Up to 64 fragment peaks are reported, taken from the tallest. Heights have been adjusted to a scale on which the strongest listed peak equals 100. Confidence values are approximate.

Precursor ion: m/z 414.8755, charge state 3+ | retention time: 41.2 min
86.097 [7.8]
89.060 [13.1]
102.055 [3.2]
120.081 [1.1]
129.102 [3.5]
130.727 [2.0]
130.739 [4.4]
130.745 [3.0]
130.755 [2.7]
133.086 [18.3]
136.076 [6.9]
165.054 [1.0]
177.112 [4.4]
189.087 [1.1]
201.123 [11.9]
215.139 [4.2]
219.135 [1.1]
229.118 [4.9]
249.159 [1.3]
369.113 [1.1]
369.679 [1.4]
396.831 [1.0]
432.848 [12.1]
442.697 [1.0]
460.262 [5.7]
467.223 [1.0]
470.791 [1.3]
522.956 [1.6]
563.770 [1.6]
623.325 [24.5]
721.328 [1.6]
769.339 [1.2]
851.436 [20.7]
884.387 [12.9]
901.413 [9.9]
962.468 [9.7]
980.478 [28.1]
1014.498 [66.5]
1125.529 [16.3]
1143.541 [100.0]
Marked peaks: y3 +REY (467.223), y4 +R (623.325), y5 2+ +D (369.679), y6 +Y (901.413), y7 +I (1014.498), y8 +E (1143.541), b2 +VE (229.118), y5-NH3 (721.328), y6-NH3 (884.387), y6-NH3 2+ (442.697), y8-H2O (1125.529), a2 (201.123), imm L/I (86.097), imm E (102.055), imm Y (136.076)
Assignment: VEIYDRREY
P(correct): 99%
Mods: none; Formula: C55H83N15O18; Precursor mass error: +0.5 ppm; Bonds covered: 6 of 8; Protein match: Integrin beta-7 (ITGB7, P26010); Location: 750-758

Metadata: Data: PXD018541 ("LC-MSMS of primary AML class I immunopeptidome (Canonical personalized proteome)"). The sample material stems from Homo sapiens. Sample conditions: material: leukemic blasts; clinical group: acute myeloid leukemia; extract: MHC class I peptides. Data were acquired on peptides that had not been treated with a protease. Source instrument: Q Exactive HF.